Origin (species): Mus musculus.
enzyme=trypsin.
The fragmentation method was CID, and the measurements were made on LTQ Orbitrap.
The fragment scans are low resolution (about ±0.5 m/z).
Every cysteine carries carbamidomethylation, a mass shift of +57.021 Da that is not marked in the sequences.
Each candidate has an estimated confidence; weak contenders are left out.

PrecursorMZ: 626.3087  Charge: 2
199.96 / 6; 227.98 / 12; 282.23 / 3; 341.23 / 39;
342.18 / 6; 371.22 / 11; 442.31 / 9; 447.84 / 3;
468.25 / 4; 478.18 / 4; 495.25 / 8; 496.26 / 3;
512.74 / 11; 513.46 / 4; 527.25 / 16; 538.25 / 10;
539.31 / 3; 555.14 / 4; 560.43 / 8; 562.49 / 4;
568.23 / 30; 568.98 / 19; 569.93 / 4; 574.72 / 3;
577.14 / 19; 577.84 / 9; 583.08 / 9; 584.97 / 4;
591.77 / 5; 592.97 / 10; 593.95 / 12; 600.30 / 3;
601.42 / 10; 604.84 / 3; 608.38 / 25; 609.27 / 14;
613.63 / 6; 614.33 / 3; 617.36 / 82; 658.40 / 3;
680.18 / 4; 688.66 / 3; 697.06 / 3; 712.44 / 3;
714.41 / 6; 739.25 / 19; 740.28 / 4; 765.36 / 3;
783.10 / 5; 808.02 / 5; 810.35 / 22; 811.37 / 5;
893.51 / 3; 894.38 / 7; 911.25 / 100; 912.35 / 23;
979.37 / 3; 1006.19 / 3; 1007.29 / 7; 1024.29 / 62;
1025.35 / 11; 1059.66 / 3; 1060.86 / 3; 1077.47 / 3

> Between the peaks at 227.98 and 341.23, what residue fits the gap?
With a residue mass of 113.08, leucine or isoleucine (L/I) matches the gap of 113.25.

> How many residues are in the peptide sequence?
Length: 11 residues.

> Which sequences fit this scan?
NLLTANSS[Phospho]PVR (99%)

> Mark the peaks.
{"b(2)+": 227.98, "b(3)+": 341.23, "y(3)+": 371.22, "b(4)+": 442.31, "b(5)-H2O+": 495.25, "y(9)++": 512.74, "y(5)-H3PO4+": 527.25, "y(4)+": 538.25, "y(4)+ isotope": 539.31, "y(10)-H2O++": 560.43, "prec-H2O++": 617.36, "y(7)-H3PO4+": 712.44, "b(7)+": 714.41, "y(6)+": 739.25, "y(6)+ isotope": 740.28, "y(7)+": 810.35, "y(7)+ isotope": 811.37, "y(8)-NH3+": 894.38, "y(8)+": 911.25, "y(8)+ isotope": 912.35, "b(10)-H3PO4+": 979.37, "y(9)+": 1024.29, "y(9)+ isotope": 1025.35, "b(10)+": 1077.47}

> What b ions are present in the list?
b2, b3, b4, b7 and b10.

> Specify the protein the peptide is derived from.
U3 small nucleolar RNA-associated protein 14 homolog B (Utp14b, Q6EJB6), residues 547 to 557.